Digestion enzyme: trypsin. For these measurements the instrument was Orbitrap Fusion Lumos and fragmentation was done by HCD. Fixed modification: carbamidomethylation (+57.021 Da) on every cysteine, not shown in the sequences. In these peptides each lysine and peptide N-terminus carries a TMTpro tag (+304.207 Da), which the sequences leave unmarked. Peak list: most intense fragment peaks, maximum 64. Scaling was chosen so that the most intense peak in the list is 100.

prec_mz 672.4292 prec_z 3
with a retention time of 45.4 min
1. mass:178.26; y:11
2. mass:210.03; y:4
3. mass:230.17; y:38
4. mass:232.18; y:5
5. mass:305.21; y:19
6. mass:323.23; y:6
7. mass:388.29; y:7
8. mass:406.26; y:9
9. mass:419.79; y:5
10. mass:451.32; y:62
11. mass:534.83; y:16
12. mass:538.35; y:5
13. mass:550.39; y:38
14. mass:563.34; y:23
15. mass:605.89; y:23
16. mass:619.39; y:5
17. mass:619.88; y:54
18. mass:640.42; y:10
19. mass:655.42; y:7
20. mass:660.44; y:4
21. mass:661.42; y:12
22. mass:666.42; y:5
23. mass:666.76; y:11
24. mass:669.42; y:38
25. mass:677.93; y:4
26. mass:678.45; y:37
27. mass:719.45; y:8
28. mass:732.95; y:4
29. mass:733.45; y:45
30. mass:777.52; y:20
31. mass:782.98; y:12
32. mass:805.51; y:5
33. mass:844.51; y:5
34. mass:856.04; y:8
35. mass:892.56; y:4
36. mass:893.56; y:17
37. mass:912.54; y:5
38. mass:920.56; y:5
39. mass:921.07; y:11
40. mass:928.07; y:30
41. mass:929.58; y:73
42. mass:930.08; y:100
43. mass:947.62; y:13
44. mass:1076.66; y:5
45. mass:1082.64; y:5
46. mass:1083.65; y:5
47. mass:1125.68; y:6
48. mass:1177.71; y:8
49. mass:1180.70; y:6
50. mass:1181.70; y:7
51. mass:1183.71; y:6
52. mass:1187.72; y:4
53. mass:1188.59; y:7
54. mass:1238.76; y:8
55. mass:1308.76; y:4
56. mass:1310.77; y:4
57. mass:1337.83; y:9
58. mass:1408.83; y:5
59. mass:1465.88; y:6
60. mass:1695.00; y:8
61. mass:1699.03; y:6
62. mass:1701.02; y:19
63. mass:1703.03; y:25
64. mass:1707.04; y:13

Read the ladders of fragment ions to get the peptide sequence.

The precursor, m/z 672.4292 with charge state 3+, has neutral mass 2014.266 Da.

Stepping through the y ions from the C-terminus, beginning from water plus a proton (19.018):
y1 451.32: +432.30 = K(+304.21)
y2 550.39: +99.07 = V
y3 678.45: +128.06 = Q
y4 777.52: +99.07 = V
y6 947.62: +170.10 = a gap that may be A + V, or G + L/I (this step gives no order)
y7 1076.66: +129.04 = E
y8 1177.71: +101.05 = T
What remains between the final y ion and the whole peptide (MH+)? 837.56 = a gap that may be K(+304.21) + T, after taking off the terminal +304.21 (this step gives no order)

Series: b; read from: N-terminus; start: a proton (1.007):
b1 406.26: +405.25 = T with the terminal +304.21
b ion 1125.68: +719.42 = unidentified residues
b ion 1238.76: +113.08 = L/I
b ion 1337.83: +99.07 = V
b ion 1465.88: +128.05 = Q
The last b ion falls 531.38 short of MH+ minus water, which corresponds to a gap that may be K(+304.21) + V (this step gives no order)

Across the two ladders, b 406.26 to the complement of y 1177.71: 432.31 = K(+304.21)
Across the two ladders, b 1125.68 to the complement of y 947.62: 57.02 = G

The spectrum matches TKTEGLVQVK, whose calculated mass is 2014.261 Da. Note that the steps do not separate L from I.

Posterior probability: 99%
Peak identities: 305.21 intact tag; 406.26 b1; 419.79 b2²⁺; 451.32 y1; 534.83 b4²⁺; 550.39 y2; 563.34 b5²⁺; 619.88 b6²⁺; 660.44 y3-H2O; 661.42 y3-NH3; 666.42 parent-H2O³⁺; 666.76 parent-NH3³⁺; 669.42 b7²⁺; 678.45 y3; 733.45 b8²⁺; 777.52 y4; 782.98 b9²⁺; 805.51 y9²⁺; 947.62 y6; 1076.66 y7; 1125.68 b5; 1177.71 y8; 1238.76 b6; 1337.83 b7; 1465.88 b8